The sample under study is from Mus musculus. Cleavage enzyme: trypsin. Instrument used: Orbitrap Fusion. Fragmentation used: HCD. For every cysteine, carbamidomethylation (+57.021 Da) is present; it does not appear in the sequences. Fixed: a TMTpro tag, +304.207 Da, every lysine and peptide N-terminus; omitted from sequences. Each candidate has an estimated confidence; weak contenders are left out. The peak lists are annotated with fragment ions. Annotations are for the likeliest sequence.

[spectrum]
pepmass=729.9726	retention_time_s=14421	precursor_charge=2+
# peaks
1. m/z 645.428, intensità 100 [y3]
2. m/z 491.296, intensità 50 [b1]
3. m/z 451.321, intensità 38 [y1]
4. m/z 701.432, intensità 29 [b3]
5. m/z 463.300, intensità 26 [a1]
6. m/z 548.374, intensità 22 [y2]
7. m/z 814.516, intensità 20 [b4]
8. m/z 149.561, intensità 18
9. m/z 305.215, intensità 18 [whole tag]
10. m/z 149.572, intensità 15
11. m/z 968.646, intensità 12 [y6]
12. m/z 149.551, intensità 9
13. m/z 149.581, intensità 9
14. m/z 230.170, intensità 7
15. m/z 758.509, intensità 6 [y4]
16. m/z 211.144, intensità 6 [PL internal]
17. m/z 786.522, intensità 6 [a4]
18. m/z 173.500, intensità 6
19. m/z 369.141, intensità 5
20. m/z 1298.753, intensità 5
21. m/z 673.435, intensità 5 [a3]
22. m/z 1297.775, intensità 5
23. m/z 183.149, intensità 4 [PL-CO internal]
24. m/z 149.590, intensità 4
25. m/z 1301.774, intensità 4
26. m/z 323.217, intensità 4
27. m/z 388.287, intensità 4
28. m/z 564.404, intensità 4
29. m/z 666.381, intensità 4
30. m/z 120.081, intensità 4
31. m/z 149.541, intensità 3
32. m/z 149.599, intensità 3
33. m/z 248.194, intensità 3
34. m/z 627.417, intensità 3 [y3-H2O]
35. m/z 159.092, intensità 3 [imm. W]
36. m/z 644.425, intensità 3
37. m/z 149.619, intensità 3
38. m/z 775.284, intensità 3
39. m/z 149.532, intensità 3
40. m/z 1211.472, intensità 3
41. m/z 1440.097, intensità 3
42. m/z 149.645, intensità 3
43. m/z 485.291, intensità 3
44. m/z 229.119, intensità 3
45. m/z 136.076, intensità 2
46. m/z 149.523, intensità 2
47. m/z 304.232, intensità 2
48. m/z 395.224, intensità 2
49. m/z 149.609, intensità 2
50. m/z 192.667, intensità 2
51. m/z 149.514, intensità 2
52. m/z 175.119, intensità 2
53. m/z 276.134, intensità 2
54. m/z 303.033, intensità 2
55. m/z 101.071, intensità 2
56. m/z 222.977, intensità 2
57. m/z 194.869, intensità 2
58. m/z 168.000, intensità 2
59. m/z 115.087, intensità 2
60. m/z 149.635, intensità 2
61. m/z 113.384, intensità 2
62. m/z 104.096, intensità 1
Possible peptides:
1. WPLLPPK, probability 99%
Elemental formula: C60[13C]14H117N11[15N]4O14 | Precursor error: +3.5 ppm | Share of listed intensity explained: 66% | Protein: ATP-dependent RNA helicase SUPV3L1, mitochondrial (Supv3l1, Q80YD1) | Residues the ladder does not order: P2-L3